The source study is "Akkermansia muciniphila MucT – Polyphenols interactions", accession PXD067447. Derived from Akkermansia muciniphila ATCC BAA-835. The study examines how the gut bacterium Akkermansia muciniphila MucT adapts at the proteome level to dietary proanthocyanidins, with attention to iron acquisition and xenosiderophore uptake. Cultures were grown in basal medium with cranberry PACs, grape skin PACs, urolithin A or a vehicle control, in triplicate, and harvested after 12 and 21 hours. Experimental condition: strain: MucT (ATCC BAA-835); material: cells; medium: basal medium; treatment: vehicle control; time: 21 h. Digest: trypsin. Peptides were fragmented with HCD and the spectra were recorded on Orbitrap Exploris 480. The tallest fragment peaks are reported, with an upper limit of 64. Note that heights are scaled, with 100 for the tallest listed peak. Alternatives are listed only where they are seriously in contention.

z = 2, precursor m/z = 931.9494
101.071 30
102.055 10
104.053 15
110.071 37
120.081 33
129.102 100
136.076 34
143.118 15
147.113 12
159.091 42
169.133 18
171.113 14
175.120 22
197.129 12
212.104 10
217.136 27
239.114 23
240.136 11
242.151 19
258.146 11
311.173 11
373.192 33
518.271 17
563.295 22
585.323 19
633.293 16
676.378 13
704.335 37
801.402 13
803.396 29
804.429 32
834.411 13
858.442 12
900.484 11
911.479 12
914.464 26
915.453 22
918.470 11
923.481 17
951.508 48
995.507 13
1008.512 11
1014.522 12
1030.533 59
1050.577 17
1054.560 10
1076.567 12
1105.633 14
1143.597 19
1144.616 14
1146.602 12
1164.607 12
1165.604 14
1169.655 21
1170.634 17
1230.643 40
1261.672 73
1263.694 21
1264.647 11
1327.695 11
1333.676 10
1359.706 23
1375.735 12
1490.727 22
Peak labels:
y1: 175.120
y4: 563.295
y5: 676.378
y6: 804.429
y7: 951.508
y8: 1050.577
y9: 1164.607
y10: 1261.672
y11: 1375.735
y12: 1490.727
y9-H2O: 1146.602
a1: 102.055
int PNV: 311.173
immonium Q: 101.071
immonium F: 120.081
immonium W: 159.091
y9 iso1: 1165.604
Possible identities:
1. EGWDNPNVFQIC[Propionamide]TLR [likely]